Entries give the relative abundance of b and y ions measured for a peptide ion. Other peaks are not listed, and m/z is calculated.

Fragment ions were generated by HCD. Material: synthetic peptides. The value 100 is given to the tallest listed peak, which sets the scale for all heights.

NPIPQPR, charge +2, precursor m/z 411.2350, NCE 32
175.119	1	y1
212.103	4	b2
249.145	11	y4++
272.172	8	y2
305.687	1	y5++
325.187	10	b3
354.214	1	y6++
400.230	3	y3
497.283	100	y4
610.367	8	y5
707.420	2	y6

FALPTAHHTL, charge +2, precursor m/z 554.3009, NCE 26
132.102	1	y1
219.113	58	b2
233.150	3	y2
332.197	14	b3
340.180	1	y6++
370.208	4	y3
388.706	46	y7++
429.250	1	b4
438.230	1	b8++
445.248	31	y8++
480.767	4	y9++
488.754	3	b9++
507.267	4	y4
578.305	3	y5
679.352	6	y6
738.393	1	b7
776.405	100	y7
875.452	2	b8
889.489	10	y8
960.526	3	y9

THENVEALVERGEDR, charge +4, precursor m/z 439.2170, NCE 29
175.119	21	y1
239.114	20	b2
290.146	14	y2
316.659	8	y5++
368.156	13	b3
381.180	16	y6++
430.715	51	y7++
476.210	4	y4
482.199	45	b4
487.257	38	y8++
522.775	100	y9++
581.268	32	b5
587.297	32	y10++
710.310	9	b6
781.348	5	b7

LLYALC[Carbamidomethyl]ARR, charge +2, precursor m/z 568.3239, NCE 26
175.119	100	y1
227.175	27	b2
390.239	19	b3
455.240	53	y7++
461.276	10	b4
511.782	12	y8++
562.288	7	y4
746.409	8	y6
909.472	12	y7
961.529	65	b8

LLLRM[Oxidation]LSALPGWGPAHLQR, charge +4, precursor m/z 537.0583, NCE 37
175.119	47	y1
227.175	24	b2
277.164	22	y4++
303.178	14	y2
361.209	25	y6++
373.533	32	y10+++
389.720	52	y7++
416.262	22	y3
482.759	27	y8++
511.270	26	y9++
553.320	40	y4
559.796	87	y10++
624.358	14	y5
721.410	71	y6
778.432	100	y7
843.512	10	b7
914.549	67	b8
1021.533	34	y9
1027.633	15	b9